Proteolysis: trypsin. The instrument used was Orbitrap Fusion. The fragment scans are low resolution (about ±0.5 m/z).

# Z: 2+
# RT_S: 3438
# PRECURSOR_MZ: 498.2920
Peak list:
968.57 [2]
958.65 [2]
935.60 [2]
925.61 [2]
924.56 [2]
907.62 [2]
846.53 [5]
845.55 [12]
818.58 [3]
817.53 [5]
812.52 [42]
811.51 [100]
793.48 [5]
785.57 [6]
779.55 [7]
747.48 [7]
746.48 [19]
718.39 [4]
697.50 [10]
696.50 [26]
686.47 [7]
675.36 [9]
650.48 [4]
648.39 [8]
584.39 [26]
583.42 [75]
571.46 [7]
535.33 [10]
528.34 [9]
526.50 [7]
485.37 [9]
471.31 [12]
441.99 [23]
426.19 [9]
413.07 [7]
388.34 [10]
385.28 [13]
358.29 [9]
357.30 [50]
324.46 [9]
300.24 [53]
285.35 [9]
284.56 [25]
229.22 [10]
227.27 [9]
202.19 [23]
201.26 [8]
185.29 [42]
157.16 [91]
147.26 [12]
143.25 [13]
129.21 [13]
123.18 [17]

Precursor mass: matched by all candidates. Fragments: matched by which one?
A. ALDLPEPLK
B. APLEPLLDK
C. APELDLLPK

ALDLPEPLK (A). The b and y ion matches total 9 for A, 3 for B and 4 for C.

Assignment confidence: 0.99
Matched peaks: {"y1-H2O": 129.21, "y1": 147.26, "a2": 157.16, "b2": 185.29, "b3": 300.24, "y3": 357.30, "y3 13C": 358.29, "a4": 385.28, "y5": 583.42, "y5 13C": 584.39, "y6": 696.50, "y6 13C": 697.50, "b7-H2O": 718.39, "y7-H2O": 793.48, "y7": 811.51, "y7 13C": 812.52, "y8-NH3": 907.62, "y8": 924.56, "y8 13C": 925.61}